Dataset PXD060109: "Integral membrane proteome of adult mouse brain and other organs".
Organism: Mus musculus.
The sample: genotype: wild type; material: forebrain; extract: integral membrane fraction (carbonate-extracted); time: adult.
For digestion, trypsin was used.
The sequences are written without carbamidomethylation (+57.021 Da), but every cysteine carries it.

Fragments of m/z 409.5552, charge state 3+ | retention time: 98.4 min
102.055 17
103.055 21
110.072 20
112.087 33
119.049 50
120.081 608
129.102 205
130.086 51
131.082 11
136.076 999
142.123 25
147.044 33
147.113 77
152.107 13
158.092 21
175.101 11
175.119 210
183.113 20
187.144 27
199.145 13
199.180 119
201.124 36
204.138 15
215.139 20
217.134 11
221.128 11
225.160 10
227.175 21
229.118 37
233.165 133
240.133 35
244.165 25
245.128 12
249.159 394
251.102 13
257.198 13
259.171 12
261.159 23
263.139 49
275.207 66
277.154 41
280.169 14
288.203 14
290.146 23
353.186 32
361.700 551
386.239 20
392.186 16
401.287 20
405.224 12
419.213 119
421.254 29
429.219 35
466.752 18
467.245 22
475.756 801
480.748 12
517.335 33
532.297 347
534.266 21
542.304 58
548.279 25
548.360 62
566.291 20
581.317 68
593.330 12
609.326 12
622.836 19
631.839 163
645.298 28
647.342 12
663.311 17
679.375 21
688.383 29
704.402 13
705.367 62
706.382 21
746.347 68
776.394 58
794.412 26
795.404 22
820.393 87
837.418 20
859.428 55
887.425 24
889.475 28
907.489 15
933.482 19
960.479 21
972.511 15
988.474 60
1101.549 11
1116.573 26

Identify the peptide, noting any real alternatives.
YILDYLRDR (firm, 99%)

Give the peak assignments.
imm(R-NH3) at 112.087; imm(Y) at 136.076; y1-NH3 at 158.092; y1 at 175.119; int(IL-CO) at 199.180; int(LD-CO) at 201.124; int(IL) at 227.175; int(LD) at 229.118; a2 at 249.159; b2 at 277.154; y4²⁺ at 280.169; y2 at 290.146; y5-NH3²⁺ at 353.186; y5²⁺ at 361.700; y6²⁺ at 419.213; y3-NH3 at 429.219; y7-H2O²⁺ at 466.752; y7-NH3²⁺ at 467.245; y7²⁺ at 475.756; y8²⁺ at 532.297; y4-NH3 at 542.304; int(DYLR) at 548.279; y5-NH3 at 705.367; y6-NH3 at 820.393; y6 at 837.418; y7-NH3 at 933.482

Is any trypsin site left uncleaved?
1, after R7.

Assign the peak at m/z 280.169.
The ion y4²⁺ gives the peak at m/z 280.169; it corresponds to the last 4 residues (LRDR), charge 2+.

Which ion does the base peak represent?
That peak, m/z 136.076, is imm(Y): the immonium ion of tyrosine.

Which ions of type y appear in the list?
y1, y2, y4, y5, y6, y7 and y8.